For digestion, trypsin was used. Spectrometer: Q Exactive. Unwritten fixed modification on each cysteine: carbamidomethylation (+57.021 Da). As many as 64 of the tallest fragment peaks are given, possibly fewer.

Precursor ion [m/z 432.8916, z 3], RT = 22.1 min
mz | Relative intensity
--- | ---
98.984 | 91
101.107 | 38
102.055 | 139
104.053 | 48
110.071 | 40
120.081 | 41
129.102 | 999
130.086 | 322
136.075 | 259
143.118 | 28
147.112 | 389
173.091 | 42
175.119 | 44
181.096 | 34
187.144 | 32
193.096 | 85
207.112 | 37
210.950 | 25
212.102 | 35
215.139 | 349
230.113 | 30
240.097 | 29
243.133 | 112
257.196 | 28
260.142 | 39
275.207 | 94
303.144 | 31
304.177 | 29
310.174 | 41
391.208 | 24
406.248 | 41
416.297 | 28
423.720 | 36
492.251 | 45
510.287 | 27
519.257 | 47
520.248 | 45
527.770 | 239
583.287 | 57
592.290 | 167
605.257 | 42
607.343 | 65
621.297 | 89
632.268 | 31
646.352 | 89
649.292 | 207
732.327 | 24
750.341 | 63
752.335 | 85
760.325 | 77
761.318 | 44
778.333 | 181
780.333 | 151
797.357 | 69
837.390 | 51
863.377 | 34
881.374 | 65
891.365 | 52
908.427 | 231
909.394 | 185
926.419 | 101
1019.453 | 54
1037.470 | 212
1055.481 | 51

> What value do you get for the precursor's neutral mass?
Neutral mass = 3 × (m/z − 1.00728) = 1295.653 Da.

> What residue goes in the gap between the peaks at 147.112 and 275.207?
Peak-to-peak difference 128.095; matches lysine (K), residue mass 128.095.

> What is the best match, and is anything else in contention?
LEAYREEMKK
Assignment confidence: 99%

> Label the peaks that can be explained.
101.107 immonium K; 102.055 immonium E; 104.053 immonium M; 129.102 y1-H2O; 130.086 y1-NH3; 136.075 immonium Y; 147.112 y1; 215.139 a2; 243.133 b2; 257.196 y2-H2O; 275.207 y2; 391.208 internal AYR; 406.248 y3; 492.251 y7^2; 519.257 y8-NH3^2; 520.248 internal EAYR; 527.770 y8^2; 583.287 y9-H2O^2; 592.290 y9^2